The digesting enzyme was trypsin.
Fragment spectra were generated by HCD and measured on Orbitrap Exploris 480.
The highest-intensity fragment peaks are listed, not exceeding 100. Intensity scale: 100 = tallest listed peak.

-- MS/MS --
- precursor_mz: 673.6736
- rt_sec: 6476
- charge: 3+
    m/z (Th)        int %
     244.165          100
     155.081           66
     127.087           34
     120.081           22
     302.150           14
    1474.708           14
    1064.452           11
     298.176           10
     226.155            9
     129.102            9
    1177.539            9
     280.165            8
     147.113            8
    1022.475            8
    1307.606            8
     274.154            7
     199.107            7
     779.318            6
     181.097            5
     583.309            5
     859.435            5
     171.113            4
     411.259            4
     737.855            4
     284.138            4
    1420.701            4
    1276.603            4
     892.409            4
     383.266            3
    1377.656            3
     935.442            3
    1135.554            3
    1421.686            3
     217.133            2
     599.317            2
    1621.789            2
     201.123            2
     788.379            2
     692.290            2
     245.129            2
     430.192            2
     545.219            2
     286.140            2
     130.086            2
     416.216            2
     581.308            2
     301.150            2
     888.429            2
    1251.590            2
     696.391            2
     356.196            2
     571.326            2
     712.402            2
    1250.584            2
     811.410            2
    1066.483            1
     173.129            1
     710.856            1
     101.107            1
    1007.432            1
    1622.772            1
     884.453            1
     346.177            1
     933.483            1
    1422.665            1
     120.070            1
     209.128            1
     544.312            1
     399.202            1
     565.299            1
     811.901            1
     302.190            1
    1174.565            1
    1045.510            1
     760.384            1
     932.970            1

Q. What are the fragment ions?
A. 101.107 -> imm K, 120.081 -> imm F, 127.087 -> a2, 129.102 -> y1-H2O, 130.086 -> y1-NH3, 147.113 -> y1, 155.081 -> b2, 171.113 -> int LG, 173.129 -> int TV-CO, 181.097 -> int PT-H2O, 199.107 -> int PT, 201.123 -> int TV, 217.133 -> int PF-CO, 226.155 -> y2-H2O, 244.165 -> y2, 245.129 -> int PF, 274.154 -> a3, 280.165 -> int PTV-H2O, 284.138 -> b3-H2O, 286.140 -> int LGD, 298.176 -> int PTV, 301.150 -> int KGD, 302.150 -> b3, 346.177 -> int FPT, 399.202 -> b4, 411.259 -> int PTVL, 416.216 -> y4, 430.192 -> int DEKG, 544.312 -> y5, 571.326 -> a6, 581.308 -> b6-H2O, 583.309 -> int PTVLGD, 599.317 -> b6, 710.856 -> y13++, 712.402 -> b7, 760.384 -> y14++, 788.379 -> y7, 859.435 -> y16++, 884.453 -> b9, 888.429 -> b17++, 932.970 -> y17++, 935.442 -> y8, 1022.475 -> y9, 1135.554 -> y10, 1250.584 -> y11, 1251.590 -> y11 isotope, 1307.606 -> y12, 1420.701 -> y13

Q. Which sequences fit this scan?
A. GPFPTVLGDISFDEKGDPK
Match probability: 99%

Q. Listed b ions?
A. b2, b3, b4, b6, b7, b9 and b17.